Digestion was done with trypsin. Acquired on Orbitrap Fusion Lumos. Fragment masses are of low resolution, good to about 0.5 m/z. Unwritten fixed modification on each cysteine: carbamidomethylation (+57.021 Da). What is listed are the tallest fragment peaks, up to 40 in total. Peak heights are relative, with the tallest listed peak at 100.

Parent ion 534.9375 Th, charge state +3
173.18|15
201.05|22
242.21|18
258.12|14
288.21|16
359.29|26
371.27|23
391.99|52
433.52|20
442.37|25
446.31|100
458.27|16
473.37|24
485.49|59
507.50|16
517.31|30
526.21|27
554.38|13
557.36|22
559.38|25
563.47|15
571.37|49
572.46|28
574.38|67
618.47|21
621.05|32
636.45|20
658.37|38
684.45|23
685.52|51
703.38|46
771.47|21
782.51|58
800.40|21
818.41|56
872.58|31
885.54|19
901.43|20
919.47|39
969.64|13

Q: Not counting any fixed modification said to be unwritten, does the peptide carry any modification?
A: No, there is none to report.

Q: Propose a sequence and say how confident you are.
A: AEIQELTDEQSAIR (prob. 0.99)

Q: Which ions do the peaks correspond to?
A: a2 (173.18) | b2 (201.05) | y2 (288.21) | y3 (359.29) | y4 (446.31) | b5-NH3 (554.38) | y5-NH3 (557.36) | b5 (571.37) | y5 (574.38) | y11-H2O^2 (636.45) | b12^2 (658.37) | b6 (684.45) | y6 (703.38) | y7-H2O (800.40) | y7 (818.41) | y8-H2O (901.43) | y8 (919.47)

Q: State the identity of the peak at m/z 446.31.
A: Ion: y4. m/z: 446.31. Corresponds to the last 4 residues (SAIR), charge 1+.

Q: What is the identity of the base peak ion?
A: The peak at m/z 446.31 is the ion y4, which here means the last 4 residues (SAIR), charge 1+.

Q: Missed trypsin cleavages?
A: None present.

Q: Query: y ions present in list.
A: y2, y3, y4, y5, y6, y7 and y8.